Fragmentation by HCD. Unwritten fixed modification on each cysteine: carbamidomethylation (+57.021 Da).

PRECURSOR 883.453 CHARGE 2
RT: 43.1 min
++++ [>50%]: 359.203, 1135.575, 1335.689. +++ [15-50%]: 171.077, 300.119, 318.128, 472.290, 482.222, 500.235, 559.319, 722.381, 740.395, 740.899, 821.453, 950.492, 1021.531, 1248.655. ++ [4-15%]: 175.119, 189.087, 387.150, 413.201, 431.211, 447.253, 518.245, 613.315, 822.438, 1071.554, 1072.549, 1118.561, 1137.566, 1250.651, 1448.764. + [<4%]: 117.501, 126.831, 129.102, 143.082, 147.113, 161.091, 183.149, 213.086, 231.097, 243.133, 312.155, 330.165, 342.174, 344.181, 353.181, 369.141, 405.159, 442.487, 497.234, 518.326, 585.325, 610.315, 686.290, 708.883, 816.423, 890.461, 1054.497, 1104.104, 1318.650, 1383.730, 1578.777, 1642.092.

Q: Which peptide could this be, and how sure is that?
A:
1. STELSINAEVYSLPSR | firm

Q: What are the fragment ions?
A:
| m/z | ion |
|---|---|
| 161.091 | a(2)+ |
| 171.077 | b(2)-H2O+ |
| 175.119 | y(1)+ |
| 189.087 | b(2)+ |
| 213.086 | int TE-H2O |
| 231.097 | int TE |
| 243.133 | int EL |
| 300.119 | b(3)-H2O+ |
| 312.155 | int ELS-H2O |
| 318.128 | b(3)+ |
| 330.165 | int ELS |
| 342.174 | y(3)-NH3+ |
| 344.181 | int TEL |
| 359.203 | y(3)+ |
| 413.201 | b(4)-H2O+ |
| 431.211 | b(4)+ |
| 472.290 | y(4)+ |
| 500.235 | b(5)-H2O+ |
| 518.245 | b(5)+ |
| 559.319 | y(5)+ |
| 613.315 | b(6)-H2O+ |
| 722.381 | y(6)+ |
| 821.453 | y(7)+ |
| 950.492 | y(8)+ |
| 1021.531 | y(9)+ |
| 1135.575 | y(10)+ |
| 1248.655 | y(11)+ |
| 1318.650 | y(12)-NH3+ |
| 1335.689 | y(12)+ |
| 1448.764 | y(13)+ |

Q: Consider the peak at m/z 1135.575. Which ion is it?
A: Identity of m/z 1135.575: y(10)+ - the last 10 residues (NAEVYSLPSR), charge 1+.

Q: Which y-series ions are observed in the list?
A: y1, y3, y4, y5, y6, y7, y8, y9, y10, y11, y12 and y13.